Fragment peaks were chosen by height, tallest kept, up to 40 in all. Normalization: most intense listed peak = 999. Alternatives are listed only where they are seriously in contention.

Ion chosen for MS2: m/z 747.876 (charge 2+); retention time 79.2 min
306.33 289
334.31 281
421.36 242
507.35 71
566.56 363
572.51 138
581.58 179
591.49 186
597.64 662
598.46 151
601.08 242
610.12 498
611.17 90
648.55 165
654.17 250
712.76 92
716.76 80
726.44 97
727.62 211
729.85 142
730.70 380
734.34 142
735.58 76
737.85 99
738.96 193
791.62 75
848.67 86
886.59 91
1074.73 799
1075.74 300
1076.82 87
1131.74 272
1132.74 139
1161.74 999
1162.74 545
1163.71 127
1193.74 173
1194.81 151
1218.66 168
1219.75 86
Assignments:
y5 591.49
y7 791.62
y10 1131.74
y10++ 566.56
y11 1218.66
y11++ 610.12
y11-H2O++ 601.08
b8-H2O 886.59
b10-H2O 1074.73
a11 1193.74
precursor-H2O++ 738.96
b10-H2O iso1 1075.74
y10 iso1 1132.74
y11 iso1 1219.75
Best candidate: YLSPD(cam)ATVSTEVR, 0.20; (cam)-YLSPDATVSTEVR, 0.15

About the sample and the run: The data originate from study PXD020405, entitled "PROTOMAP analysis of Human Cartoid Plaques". Taxonomy: Homo sapiens. Sample details: material: carotid atherosclerotic plaque tissue; clinical group: carotid atherosclerosis; method: SDS-PAGE in-gel tryptic digest, label-free LC-MS/MS; fraction: gel band 1. Enzyme used for proteolysis: trypsin. The method of fragmentation was CID. Fragment masses are of low resolution, good to about 0.5 m/z.